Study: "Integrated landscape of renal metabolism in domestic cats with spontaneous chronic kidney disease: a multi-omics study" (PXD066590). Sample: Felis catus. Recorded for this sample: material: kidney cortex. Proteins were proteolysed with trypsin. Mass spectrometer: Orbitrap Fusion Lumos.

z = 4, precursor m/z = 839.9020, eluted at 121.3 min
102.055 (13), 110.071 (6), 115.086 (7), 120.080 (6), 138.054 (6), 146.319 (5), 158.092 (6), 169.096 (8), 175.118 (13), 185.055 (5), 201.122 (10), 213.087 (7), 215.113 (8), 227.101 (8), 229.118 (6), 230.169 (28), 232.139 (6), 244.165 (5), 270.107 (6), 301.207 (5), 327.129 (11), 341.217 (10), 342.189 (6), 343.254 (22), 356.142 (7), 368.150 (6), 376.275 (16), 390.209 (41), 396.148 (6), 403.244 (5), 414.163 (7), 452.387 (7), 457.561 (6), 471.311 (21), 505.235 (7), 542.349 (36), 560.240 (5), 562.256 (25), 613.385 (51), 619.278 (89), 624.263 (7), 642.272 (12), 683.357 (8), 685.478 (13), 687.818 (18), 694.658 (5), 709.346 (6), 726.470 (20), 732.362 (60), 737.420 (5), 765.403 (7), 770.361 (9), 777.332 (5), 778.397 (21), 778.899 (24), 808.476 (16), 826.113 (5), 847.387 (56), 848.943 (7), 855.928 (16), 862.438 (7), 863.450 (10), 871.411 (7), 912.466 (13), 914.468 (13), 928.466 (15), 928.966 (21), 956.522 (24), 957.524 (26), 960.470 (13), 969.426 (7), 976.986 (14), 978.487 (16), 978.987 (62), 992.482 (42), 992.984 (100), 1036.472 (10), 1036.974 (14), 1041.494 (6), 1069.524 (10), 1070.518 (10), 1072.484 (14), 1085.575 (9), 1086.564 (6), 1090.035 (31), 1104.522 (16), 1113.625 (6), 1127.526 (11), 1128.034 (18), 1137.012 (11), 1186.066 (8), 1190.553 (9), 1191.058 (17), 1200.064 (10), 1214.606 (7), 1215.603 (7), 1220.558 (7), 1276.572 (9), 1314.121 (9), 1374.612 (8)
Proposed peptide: [TMT6plex]-LQAALDDEEAGGRPAMEPGN[Deamidated]GSLDLGGDSAGR
How sure: highly likely, 90%
Elemental formula: C134[13C]4H223N40[15N]O54S; Error: -0.0 ppm; Bond coverage: 23 of 31; From protein: Uncharacterized protein (HNRNPU, A0ABI7WM29); Organism: Felis catus; Neutral mass: 3355.579 Da
Peak assignments:
  102.055 Imm-E
  158.092 y1-17
  169.096 int. PA
  175.118 y1
  201.122 int. SL
  215.113 y2-17
  227.101 int. EP
  229.118 int. LD
  230.169 whole tag
  232.139 y2
  270.107 int. PGN[Deamidated]
  327.129 int. PGN[Deamidated]G
  342.189 int. AGGR
  343.254 b1
  390.209 y4
  414.163 int. PGN[Deamidated]GS
  471.311 b2
  505.235 y5
  542.349 b3
  562.256 y6
  613.385 b4
  619.278 y7
  726.470 b5
  732.362 y8
  778.397 b13^2
  778.899 b13^2 iso1
  847.387 y9
  862.438 b15^2
  956.522 b7
  957.524 b7 iso1
  960.470 y10
  992.482 b17^2
  1036.472 y22^2
  1036.974 y22^2 iso1
  1069.524 b19^2
  1104.522 y12
  1190.553 b22-17^2
  1191.058 b22-17^2 iso1
  1214.606 b9
  1215.603 b9 iso1
  1276.572 y14